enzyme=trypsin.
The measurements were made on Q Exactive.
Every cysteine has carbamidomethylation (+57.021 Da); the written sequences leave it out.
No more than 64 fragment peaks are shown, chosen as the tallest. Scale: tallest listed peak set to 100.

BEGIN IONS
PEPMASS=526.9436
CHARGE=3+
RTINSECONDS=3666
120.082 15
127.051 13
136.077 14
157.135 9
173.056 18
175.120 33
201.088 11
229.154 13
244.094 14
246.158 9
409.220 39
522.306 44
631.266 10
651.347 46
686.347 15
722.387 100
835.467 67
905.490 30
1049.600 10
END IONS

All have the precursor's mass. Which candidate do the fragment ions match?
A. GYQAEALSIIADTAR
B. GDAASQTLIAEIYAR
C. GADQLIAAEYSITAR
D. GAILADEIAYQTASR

The answer is B.

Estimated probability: 99%
Assignments:
* 175.120 = y1
* 246.158 = y2
* 409.220 = y3
* 522.306 = y4
* 651.347 = y5
* 722.387 = y6
* 835.467 = y7
* 1049.600 = y9
* 173.056 = b2
* 244.094 = b3
* 631.266 = b7
* 201.088 = internal AE
* 136.077 = imm. Y